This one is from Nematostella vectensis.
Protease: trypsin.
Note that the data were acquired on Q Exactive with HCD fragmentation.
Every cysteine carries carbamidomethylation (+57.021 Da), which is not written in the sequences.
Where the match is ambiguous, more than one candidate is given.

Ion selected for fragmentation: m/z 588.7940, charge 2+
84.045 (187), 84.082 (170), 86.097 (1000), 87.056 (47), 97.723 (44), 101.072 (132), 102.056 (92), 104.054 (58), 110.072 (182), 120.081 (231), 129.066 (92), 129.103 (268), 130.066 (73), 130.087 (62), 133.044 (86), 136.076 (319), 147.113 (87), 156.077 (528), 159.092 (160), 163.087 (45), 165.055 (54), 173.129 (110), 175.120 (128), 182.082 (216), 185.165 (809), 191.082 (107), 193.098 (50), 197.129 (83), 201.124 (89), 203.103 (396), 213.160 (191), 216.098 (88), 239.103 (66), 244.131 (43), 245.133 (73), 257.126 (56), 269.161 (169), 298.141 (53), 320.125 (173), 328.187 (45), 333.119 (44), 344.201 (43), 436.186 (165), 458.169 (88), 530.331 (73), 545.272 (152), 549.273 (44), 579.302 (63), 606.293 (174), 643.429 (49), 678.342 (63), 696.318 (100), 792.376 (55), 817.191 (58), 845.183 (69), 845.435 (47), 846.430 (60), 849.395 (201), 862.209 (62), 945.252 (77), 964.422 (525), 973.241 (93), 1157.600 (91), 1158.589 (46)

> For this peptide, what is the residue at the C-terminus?
K, that is, lysine.

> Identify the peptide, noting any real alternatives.
VIDGWGICEK, near certain

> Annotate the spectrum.
Imm-L/I at 86.097, a2 at 185.165, y8 at 964.422, y1-H2O at 129.103, y7 at 849.395, b2 at 213.160, Imm-E-H2O at 84.045, y5 at 606.293, Imm-K-NH3 at 84.082, y3 at 436.186, Imm-W at 159.092, Imm-E at 102.056, y1 at 147.113, Imm-C(cam) at 133.044, y1-NH3 at 130.087, y6 at 792.376, b3 at 328.187, y4 at 549.273

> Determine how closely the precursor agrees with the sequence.
A theoretical m/z of 588.7895 puts the error at +7.6 ppm.

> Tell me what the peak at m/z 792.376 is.
At m/z 792.376: y6, corresponding to the last 6 residues (WGICEK), charge 1+.

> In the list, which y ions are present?
y1, y3, y4, y5, y6, y7 and y8.